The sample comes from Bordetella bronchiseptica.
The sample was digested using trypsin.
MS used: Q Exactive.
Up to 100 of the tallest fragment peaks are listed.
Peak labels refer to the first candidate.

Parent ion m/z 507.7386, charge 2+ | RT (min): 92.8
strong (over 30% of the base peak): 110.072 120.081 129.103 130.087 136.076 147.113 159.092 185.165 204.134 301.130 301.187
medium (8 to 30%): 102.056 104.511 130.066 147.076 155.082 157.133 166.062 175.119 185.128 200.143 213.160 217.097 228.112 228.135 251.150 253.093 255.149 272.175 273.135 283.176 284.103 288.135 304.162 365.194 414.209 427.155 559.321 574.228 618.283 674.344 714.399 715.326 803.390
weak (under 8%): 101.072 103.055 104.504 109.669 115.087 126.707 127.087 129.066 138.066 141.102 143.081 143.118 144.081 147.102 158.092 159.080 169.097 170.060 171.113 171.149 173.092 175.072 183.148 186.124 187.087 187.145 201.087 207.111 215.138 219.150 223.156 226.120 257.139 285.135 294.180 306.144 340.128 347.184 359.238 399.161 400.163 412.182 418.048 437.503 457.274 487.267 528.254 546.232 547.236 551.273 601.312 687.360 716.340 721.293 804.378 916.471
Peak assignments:
110.072	immonium H
120.081	immonium F
129.103	y1-H2O
130.087	y1-NH3
147.113	y1
574.228	b5
147.076	a2
427.155	b4
294.180	y2
721.293	b6
400.163	int(DHF)
175.072	b2
546.232	a5
399.161	a4
340.128	int(SDH)
Candidates, best first:
1. SSDHFFFK (98%)
Modifications: none
Molecular formula: C49H63N11O13
Error: +1.9 ppm
Matched intensity: 30%
Taxon: Bordetella bronchiseptica
Measured neutral mass: 1013.463 Da
Stretches of unproven order: D3-H4
Likely interfering peptide: YHLNWPGK (2+), giving y2 204.134, b2 301.130, y3 301.187, y4 487.267, b4 528.254, y5 601.312